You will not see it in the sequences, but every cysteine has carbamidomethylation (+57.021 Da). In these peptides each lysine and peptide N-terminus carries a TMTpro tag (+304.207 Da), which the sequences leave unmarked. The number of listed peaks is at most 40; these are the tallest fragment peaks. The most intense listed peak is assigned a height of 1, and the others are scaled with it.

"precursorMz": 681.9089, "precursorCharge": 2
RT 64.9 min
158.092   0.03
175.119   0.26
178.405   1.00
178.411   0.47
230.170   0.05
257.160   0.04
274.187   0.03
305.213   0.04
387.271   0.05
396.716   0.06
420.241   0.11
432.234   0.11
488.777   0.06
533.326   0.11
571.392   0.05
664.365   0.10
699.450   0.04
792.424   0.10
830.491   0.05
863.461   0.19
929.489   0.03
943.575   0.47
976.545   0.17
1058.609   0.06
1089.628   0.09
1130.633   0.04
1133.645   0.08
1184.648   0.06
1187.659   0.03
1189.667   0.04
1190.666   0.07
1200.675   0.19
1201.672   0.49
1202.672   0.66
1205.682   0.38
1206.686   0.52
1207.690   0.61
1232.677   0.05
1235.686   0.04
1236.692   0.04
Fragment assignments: y1 +R (175.119) | y2 +V (274.187) | y3 +L (387.271) | y5 +AL (571.392) | y6 +Q (699.450) | y7 +M (830.491) | y8 +I (943.575) | b1 +D (420.241) | b2 +I (533.326) | b3 +M (664.365) | b4 +Q (792.424) | b5 +A (863.461) | b6 +L (976.545) | b7 +L (1089.628) | y1-NH3 (158.092) | y2-NH3 (257.160) | intact tag (305.213)
ID: DIMQALLVR (confidence 99%)
Molecular formula: C54[13C]7H108N14[15N]2O16S
Precursor mass error: +0.5 ppm
Intensity explained: 27%
Backbone bonds with an ion: 8 of 8
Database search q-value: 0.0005
Source protein: Telomeric repeat-binding factor 2 (TERF2, Q15554)
Species: Homo sapiens
Observed mass: 1361.803 Da

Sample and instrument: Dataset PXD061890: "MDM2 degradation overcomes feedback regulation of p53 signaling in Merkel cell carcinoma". organism=Homo sapiens. Cleavage enzyme: trypsin. Spectra from Orbitrap Fusion Lumos, fragmentation method HCD.